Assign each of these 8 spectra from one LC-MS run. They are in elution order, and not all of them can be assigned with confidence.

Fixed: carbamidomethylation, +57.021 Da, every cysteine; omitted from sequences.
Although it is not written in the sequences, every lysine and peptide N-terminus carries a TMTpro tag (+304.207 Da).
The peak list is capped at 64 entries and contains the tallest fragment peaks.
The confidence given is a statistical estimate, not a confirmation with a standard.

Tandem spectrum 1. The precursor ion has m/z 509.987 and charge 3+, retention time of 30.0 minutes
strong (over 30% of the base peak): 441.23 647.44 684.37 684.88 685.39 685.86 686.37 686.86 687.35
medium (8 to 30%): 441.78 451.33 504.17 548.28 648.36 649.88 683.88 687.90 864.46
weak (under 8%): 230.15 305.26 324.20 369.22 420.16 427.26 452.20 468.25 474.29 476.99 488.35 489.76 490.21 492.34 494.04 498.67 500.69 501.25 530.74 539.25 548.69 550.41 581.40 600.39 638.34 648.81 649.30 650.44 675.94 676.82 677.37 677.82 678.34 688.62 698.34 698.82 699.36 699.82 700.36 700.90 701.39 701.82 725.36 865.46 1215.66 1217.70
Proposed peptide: YLGSRPVK
Chance of being right: 0.90
Mods: only the fixed ones | Elemental formula: C58[13C]14H120N14[15N]4O17 | Backbone bonds with an ion: 7 of 7 | Observed mass: 1526.939 Da | Residues the ladder does not order: none
Matched peaks:
441.23	b5²⁺
647.44	y3
451.33	y1
504.17	p-H2O³⁺
864.46	b5-NH3
648.36	y3 13C
468.25	b1
581.40	b2
550.41	y2
865.46	b5-NH3 13C
474.29	y6²⁺
725.36	b4
638.34	b3
452.20	y1 13C
489.76	b6²⁺

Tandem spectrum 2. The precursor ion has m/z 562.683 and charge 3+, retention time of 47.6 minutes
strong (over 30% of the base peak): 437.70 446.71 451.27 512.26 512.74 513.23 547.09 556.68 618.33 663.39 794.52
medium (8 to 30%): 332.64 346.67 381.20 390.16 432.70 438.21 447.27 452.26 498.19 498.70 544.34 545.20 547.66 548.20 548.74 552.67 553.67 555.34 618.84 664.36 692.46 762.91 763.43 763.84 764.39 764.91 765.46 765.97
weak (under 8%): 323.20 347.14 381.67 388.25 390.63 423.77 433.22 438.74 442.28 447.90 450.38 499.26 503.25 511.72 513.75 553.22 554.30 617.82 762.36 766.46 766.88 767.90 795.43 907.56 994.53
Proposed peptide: HLHSIMVLK
Chance of being right: 0.99
Mods: only the fixed ones | Elemental formula: C65[13C]14H134N16[15N]4O17S | Backbone bonds with an ion: 7 of 8 | Observed mass: 1685.027 Da | Residues the ladder does not order: V7-L8
Matched peaks:
512.26	b6²⁺
451.27	y1
556.68	p-H2O³⁺
618.33	b8²⁺
437.70	b5-H2O²⁺
446.71	b5²⁺
663.39	y3
794.52	y4
390.16	b4²⁺
346.67	b3²⁺
498.19	y6²⁺
381.20	b4-H2O²⁺
452.26	y1 13C
692.46	b3
555.34	b2
795.43	y4 13C
907.56	y5
433.22	y1-H2O
442.28	b1
994.53	y6

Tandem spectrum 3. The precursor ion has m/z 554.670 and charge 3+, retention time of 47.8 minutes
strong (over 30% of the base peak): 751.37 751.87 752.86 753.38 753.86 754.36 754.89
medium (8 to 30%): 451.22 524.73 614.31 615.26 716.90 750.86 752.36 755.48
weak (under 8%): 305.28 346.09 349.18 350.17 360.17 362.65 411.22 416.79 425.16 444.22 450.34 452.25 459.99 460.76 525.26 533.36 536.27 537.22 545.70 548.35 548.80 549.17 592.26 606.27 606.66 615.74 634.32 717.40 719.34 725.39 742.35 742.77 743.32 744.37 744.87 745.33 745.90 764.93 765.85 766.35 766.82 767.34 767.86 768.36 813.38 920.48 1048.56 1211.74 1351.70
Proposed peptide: RFQIAQYK
Chance of being right: 0.90
Mods: only the fixed ones | Elemental formula: C65[13C]14H126N16[15N]4O18 | Backbone bonds with an ion: 4 of 7 | Observed mass: 1660.988 Da | Residues the ladder does not order: R1-I4
Matched peaks:
614.31	y2
451.22	y1
524.73	b6²⁺
615.26	y2 13C
719.34	b3-NH3
460.76	b5²⁺
742.35	y3
606.27	b7²⁺
452.25	y1 13C
725.39	y3-NH3
1048.56	b6
813.38	y4
920.48	b5
425.16	b4²⁺
1211.74	b7

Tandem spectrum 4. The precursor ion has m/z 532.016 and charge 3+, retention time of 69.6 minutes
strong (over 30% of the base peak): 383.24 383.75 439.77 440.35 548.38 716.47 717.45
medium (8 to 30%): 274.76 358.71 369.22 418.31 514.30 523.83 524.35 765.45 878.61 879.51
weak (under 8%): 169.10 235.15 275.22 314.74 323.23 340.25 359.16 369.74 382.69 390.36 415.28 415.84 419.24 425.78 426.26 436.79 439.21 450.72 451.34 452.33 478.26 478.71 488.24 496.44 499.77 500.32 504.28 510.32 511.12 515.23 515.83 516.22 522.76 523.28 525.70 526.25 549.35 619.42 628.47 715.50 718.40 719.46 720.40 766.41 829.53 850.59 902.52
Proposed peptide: IIPHLPAPK
Chance of being right: 0.99
Mods: only the fixed ones | Elemental formula: C64[13C]14H130N14[15N]4O16 | Backbone bonds with an ion: 7 of 8 | Observed mass: 1593.026 Da | Residues the ladder does not order: I2-P3
Matched peaks:
716.47	y4
439.77	b5²⁺
383.24	b4²⁺
548.38	y2
717.45	y4 13C
878.61	b5
523.83	b7²⁺
358.71	y4²⁺
418.31	b1
274.76	y2²⁺
765.45	b4
879.51	b5 13C
415.28	y5²⁺
549.35	y2 13C
451.34	y1
419.24	b1 13C
628.47	b3
766.41	b4 13C
619.42	y3
390.36	a1
829.53	y5

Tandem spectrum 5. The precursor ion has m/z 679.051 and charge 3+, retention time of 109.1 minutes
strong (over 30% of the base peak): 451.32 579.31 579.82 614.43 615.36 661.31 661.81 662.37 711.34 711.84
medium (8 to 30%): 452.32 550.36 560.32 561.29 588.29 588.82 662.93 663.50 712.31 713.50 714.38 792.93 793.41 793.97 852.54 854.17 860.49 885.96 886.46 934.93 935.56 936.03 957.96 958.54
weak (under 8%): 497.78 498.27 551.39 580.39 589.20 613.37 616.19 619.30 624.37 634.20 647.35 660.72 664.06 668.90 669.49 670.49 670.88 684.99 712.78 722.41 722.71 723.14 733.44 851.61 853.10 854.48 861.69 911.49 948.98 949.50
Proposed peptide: TTQIYTYFVYK
Chance of being right: 0.90
Mods: only the fixed ones | Elemental formula: C86[13C]14H149N15[15N]4O25 | Backbone bonds with an ion: 5 of 10 | Observed mass: 2034.131 Da | Residues the ladder does not order: T1-Y5, T6-Y7
Matched peaks:
614.43	y2
661.81	b8²⁺
451.32	y1
711.84	b9²⁺
579.31	b7-H2O²⁺
615.36	y2 13C
793.41	b10²⁺
588.29	b7²⁺
860.49	y4
452.32	y1 13C
911.49	b5

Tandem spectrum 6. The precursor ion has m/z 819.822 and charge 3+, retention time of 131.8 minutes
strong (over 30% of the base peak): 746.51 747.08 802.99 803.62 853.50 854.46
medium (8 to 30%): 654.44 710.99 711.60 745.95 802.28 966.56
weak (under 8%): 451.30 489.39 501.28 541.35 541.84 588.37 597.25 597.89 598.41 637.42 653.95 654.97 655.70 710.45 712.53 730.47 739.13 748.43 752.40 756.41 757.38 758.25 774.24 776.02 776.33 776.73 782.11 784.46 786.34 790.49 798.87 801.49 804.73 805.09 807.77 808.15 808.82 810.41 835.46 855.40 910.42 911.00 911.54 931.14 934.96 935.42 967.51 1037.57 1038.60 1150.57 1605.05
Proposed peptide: ALPPAQAGALLLALPPASPSAAR
Chance of being right: 0.90
Mods: only the fixed ones | Elemental formula: C106[13C]7H190N28[15N]2O30 | Backbone bonds with an ion: 6 of 22 | Observed mass: 2456.444 Da | Residues the ladder does not order: A1-A9, P15-R23
Matched peaks:
853.50	y9
746.51	b13²⁺
802.99	b14²⁺
854.46	y9 13C
710.99	b12²⁺
654.44	b11²⁺
966.56	y10
597.89	b10²⁺
967.51	y10 13C
541.35	b9²⁺
1037.57	y11
835.46	y9-H2O
1038.60	y11 13C

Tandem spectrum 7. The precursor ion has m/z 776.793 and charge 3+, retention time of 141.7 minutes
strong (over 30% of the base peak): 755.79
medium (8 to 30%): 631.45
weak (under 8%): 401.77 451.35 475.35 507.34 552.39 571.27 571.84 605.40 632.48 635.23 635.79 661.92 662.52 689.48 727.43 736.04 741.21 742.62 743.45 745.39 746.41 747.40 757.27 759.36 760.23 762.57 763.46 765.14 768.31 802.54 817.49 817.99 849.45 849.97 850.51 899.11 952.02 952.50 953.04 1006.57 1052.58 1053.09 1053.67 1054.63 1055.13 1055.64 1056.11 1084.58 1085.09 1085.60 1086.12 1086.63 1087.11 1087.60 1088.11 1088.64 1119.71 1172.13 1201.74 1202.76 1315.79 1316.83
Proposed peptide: EM[Oxidation]KPVIFLDVFLPR
Chance of being right: 0.90
Mods: oxidation on M2 | Elemental formula: C98[13C]14H180N20[15N]4O26S | Backbone bonds with an ion: 4 of 13 | Observed mass: 2327.357 Da | Residues the ladder does not order: E1-K3, P4-V5, F7-D9, V10-R14
Matched peaks:
631.45	y5
849.45	b9²⁺
632.48	y5 13C
507.34	b3²⁺
1006.57	y8
661.92	b6²⁺
1315.79	y11
1316.83	y11 13C
1119.71	y9

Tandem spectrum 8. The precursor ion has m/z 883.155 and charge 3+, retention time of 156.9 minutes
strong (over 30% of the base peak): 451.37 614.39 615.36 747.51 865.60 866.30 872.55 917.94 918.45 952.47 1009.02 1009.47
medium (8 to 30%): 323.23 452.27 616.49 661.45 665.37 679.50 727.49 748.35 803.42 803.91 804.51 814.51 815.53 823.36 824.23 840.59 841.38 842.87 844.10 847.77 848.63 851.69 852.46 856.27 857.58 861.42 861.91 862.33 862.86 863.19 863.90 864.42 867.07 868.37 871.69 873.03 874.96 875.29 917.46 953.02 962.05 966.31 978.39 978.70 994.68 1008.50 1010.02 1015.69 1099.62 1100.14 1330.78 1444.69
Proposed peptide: LFLTNESGYYLDISLYK
Chance of being right: 0.45
Next best: LFITNESGYYLDISLYK, 0.45
Observed mass: 2646.443 Da
Matched peaks, assuming the first:
614.39	y2
917.94	b13²⁺
451.37	y1
615.36	y2 13C
814.51	y4
803.91	b11²⁺
452.27	y1 13C
815.53	y4 13C
861.42	b12²⁺
665.37	b9²⁺
727.49	y3
1008.50	b15-H2O²⁺

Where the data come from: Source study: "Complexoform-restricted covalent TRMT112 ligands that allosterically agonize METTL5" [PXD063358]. The origin of the sample is Homo sapiens. Ramos cells treated with competitors (50 µM, 3 h) then alkyne probes (10 µM, 1 h); lysate click-conjugated to biotin-azide, streptavidin-enriched, on-bead trypsin digest, TMT labelled, fractionated; C18 nanoLC, Orbitrap MS3-based TMT quantification. Conditions of this sample: strain: Ramos; material: cells; extract: streptavidin enrichment of probe-labelled proteins (protein-directed ABPP); method: TMT multiplex, MS3, Orbitrap; multiplexed conditions: DMSO or competitors FWG-1A, FWG-1B, FWG-2A, FWG-2B (50 µM, 3 h) followed by alkyne probes FWG-3A, FWG-3B, FWG-4A, FWG-4B (10 µM, 1 h); fraction: 01. The protease here was trypsin. Fragmentation by CID. The fragment scans are low resolution (about ±0.5 m/z).